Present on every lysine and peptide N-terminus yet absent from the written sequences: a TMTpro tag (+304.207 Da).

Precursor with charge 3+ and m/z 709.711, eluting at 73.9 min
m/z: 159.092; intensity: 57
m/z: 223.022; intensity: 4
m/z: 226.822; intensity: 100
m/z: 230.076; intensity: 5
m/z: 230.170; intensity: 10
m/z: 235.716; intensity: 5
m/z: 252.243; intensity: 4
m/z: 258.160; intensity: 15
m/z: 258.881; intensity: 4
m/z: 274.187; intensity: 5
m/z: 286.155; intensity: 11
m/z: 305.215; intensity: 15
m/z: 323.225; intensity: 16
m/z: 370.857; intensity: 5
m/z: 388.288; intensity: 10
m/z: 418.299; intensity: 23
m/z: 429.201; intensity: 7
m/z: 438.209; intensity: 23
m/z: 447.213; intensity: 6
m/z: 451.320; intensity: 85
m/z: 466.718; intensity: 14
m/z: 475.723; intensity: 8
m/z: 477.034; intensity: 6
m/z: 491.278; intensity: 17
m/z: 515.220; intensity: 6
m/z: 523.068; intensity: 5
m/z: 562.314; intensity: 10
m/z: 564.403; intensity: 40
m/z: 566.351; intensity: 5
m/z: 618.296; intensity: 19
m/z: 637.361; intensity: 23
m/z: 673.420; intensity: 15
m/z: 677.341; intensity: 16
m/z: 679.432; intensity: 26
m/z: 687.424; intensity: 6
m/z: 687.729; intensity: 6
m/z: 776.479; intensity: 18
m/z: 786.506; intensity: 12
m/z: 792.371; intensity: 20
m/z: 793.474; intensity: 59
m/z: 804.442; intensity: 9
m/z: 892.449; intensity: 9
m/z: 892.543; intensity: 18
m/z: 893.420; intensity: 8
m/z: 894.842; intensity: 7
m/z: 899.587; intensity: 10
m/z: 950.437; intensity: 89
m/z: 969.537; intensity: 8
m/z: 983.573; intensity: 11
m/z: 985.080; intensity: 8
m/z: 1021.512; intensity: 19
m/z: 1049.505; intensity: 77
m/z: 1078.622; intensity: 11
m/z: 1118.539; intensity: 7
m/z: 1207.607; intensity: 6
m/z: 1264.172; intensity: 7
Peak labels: 950.437 (b7) | 451.320 (y1) | 1049.505 (b8) | 793.474 (y4) | 159.092 (W immonium) | 564.403 (y2) | 679.432 (y3) | 792.371 (b5) | 1021.512 (a8) | 892.543 (y5) | 491.278 (b2) | 677.341 (b4) | 258.160 (int VW-28) | 305.215 (intact tag) | 286.155 (int VW) | 1078.622 (y6) | 562.314 (b3) | 893.420 (b6) | 230.076 (int ND)
Call: ADADDTGVWVNDLK (99%)
Modifications: only the fixed ones
Protein: Octanoyltransferase (lipB, Q6MPS6)
Location: 137-150
Organism: Bdellovibrio bacteriovorus
Neutral mass: 2126.111 Da

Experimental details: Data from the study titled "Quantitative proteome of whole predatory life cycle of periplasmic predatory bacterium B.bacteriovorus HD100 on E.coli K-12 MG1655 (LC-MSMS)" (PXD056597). This sample is of Bdellovibrio bacteriovorus HD100 origin. Recorded for this sample: strain: HD100 and K-12 MG1655; material: cell pellet; genotype: wild type; medium: Ca/HEPES buffer. The digestion used trypsin. The experiment used Orbitrap Fusion Lumos as its mass spectrometer.